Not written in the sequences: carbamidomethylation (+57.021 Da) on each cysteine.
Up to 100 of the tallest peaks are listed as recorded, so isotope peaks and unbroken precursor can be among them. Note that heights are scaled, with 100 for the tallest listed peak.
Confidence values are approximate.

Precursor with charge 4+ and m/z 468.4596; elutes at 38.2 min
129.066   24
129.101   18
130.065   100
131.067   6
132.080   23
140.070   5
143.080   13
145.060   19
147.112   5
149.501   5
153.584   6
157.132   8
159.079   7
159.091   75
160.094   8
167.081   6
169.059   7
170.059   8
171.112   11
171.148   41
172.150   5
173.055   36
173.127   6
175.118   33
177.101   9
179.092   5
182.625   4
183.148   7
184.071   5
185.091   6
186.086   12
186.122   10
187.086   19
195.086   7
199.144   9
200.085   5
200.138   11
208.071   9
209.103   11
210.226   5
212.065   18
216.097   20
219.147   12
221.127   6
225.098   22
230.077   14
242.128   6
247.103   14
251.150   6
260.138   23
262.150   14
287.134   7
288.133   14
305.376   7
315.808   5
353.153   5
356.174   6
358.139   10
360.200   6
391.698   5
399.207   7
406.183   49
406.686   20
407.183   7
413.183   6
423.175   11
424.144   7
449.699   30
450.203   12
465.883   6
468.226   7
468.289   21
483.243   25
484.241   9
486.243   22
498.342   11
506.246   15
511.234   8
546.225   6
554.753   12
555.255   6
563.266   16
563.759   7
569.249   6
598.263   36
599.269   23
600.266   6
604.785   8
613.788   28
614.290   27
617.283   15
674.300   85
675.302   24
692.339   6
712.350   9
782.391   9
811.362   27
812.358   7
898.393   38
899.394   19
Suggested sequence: DGGQTWTNLSHGMSHSR
How sure: almost certain
Lower-ranked matches: none
Theoretical neutral mass: 1869.8176 Da
Error: -4.5 ppm
Backbone bonds with an ion: 14 of 16
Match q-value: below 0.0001
From protein: Sortilin N-terminal domain-containing protein (NITMOv2_0612, A0A0K2G7W5)
Location: 49-65
Precursor neutral mass: 1869.809 Da
Labelled peaks:
145.060	a2
159.091	W immonium
160.094	W immonium isotope
173.055	b2
175.118	y1
186.086	internal GQ
195.086	internal HG
212.065	b3-H2O
216.097	internal TN
225.098	internal SH
230.077	b3
260.138	internal TW-CO
262.150	y2
287.134	internal GQT
288.133	internal TW
358.139	b4
399.207	y3
406.183	y7++
406.686	y7++ isotope
449.699	y8++
450.203	y8++ isotope
486.243	y4
506.246	y9++
554.753	y10-NH3++
555.255	y10-NH3++ isotope
563.266	y10++
604.785	y11-H2O++
613.788	y11++
614.290	y11++ isotope
617.283	y5
674.300	y6
675.302	y6 isotope
811.362	y7
812.358	y7 isotope
898.393	y8
899.394	y8 isotope

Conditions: Organism: Nitrospira moscoviensis. Recorded for this sample: run type: fraction series; strain: M-1; genome: NZ_CP011801.1; material: cells; medium: NOB mineral salts medium with nitrite; setting: membrane bioreactor, steady state; extract: soluble protein fraction, high pH reversed-phase fractionated; fraction: high pH fraction 6. Proteins were cut into peptides with trypsin. Analysis was carried out on Q Exactive.